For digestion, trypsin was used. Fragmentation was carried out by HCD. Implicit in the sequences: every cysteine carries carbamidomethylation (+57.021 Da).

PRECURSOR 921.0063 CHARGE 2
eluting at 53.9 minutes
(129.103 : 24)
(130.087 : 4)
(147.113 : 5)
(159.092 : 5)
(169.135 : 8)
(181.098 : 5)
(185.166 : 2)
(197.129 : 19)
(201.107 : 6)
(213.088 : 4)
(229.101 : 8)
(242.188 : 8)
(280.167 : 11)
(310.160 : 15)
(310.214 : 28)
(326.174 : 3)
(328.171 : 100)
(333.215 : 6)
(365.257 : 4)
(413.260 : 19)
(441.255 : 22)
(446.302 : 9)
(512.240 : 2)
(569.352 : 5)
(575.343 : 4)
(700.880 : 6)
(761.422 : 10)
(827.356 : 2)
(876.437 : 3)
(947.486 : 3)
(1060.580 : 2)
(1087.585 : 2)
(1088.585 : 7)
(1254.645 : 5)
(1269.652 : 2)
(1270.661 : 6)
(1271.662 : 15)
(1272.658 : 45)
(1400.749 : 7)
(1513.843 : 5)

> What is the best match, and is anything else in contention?
MPVIKPDIAN[Deamidated]WELSVK
Confidence in the match: probable, 90%

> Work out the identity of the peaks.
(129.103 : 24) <y1-H2O>
(130.087 : 4) <y1-NH3>
(147.113 : 5) <y1>
(159.092 : 5) <imm(W)>
(169.135 : 8) <internal PV-CO>
(181.098 : 5) <none>
(185.166 : 2) <none>
(197.129 : 19) <internal PV>
(201.107 : 6) <a2>
(213.088 : 4) <internal PD>
(229.101 : 8) <b2>
(242.188 : 8) <internal IK>
(280.167 : 11) <none>
(310.160 : 15) <b3-H2O>
(310.214 : 28) <internal PVI>
(326.174 : 3) <internal PDI>
(328.171 : 100) <b3>
(333.215 : 6) <y3>
(365.257 : 4) <none>
(413.260 : 19) <a4>
(441.255 : 22) <b4>
(446.302 : 9) <y4>
(512.240 : 2) <internal PDIAN[Deamidated]>
(569.352 : 5) <b5>
(575.343 : 4) <y5>
(700.880 : 6) <y12++>
(761.422 : 10) <y6>
(827.356 : 2) <none>
(876.437 : 3) <none>
(947.486 : 3) <y8>
(1060.580 : 2) <y9>
(1087.585 : 2) <none>
(1088.585 : 7) <none>
(1254.645 : 5) <y11-H2O>
(1269.652 : 2) <none>
(1270.661 : 6) <none>
(1271.662 : 15) <none>
(1272.658 : 45) <y11>
(1400.749 : 7) <y12>
(1513.843 : 5) <y13>

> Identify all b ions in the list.
b2, b3, b4 and b5.

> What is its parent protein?
Propionyl-CoA carboxylase alpha chain, mitochondrial (PCCA, P05165), residues 549 to 564.

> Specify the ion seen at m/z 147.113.
Peak m/z 147.113 -> y1: the last residue (K), charge 1+.